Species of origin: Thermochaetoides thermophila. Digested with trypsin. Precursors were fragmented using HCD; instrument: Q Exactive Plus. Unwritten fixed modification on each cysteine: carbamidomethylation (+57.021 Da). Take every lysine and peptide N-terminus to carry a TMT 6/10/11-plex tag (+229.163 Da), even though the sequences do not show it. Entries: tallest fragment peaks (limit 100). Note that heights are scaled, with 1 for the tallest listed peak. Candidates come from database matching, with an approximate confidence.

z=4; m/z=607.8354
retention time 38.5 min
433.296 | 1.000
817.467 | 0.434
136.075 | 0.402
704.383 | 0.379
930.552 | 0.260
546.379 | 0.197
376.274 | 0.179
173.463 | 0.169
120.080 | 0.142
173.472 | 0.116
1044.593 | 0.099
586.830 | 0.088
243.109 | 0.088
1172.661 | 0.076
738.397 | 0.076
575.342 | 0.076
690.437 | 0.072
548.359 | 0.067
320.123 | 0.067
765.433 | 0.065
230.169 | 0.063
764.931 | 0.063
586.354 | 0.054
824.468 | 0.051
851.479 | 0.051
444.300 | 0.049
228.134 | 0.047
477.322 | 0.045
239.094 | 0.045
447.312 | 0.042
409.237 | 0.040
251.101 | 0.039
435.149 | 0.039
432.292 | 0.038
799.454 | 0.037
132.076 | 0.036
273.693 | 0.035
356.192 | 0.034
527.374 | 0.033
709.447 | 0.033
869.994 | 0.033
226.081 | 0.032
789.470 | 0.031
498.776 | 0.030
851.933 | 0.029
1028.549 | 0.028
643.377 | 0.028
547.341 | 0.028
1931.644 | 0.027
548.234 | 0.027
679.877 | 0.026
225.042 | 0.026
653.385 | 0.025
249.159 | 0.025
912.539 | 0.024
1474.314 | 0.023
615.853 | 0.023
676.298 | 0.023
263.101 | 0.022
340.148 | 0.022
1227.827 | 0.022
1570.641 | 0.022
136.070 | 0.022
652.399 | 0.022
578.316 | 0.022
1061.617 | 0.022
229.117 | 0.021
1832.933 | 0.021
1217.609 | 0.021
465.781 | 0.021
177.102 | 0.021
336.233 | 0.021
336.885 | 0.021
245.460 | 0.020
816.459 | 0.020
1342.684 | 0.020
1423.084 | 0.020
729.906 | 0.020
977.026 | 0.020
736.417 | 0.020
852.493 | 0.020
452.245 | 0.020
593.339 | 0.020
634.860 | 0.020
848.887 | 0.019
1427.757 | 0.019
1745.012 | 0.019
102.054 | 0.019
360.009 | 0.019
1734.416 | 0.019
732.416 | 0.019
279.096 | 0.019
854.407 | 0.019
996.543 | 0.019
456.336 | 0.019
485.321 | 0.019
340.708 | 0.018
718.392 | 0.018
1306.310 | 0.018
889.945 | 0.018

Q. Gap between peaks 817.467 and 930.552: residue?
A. The observed gap, 113.085, agrees with the residue mass of leucine or isoleucine (L/I), 113.084.

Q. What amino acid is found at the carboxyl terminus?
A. K, lysine.

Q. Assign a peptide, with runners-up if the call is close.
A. TLMELLNQLDGFDYLGK
Estimated probability: 0.99

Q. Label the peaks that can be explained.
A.
- y1, 376.274
- y2, 433.296
- y3, 546.379
- y3²⁺, 273.693
- y4, 709.447
- y5, 824.468
- y7, 1028.549
- b2, 444.300
- b3, 575.342
- b4, 704.383
- b5, 817.467
- b6, 930.552
- b7, 1044.593
- b8, 1172.661
- b5-H2O, 799.454
- b6-H2O, 912.539
- a3, 547.341
- a5, 789.470
- internal-LN, 228.134
- internal-LD, 229.117
- internal-NQ, 243.109
- internal-DY-CO, 251.101
- internal-FD, 263.101
- internal-DY, 279.096
- internal-DGF, 320.123
- internal-LNQ, 356.192
- internal-DGFD, 435.149
- imm. E, 102.054
- imm. F, 120.080
- imm. Y, 136.075
- whole tag, 230.169

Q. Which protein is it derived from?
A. 26S protease subunit RPT4 (26S protease subunit SUG2)-like protein (CTHT_0003750, G0RZQ0, Chaetomium thermophilum), residues 258 to 274.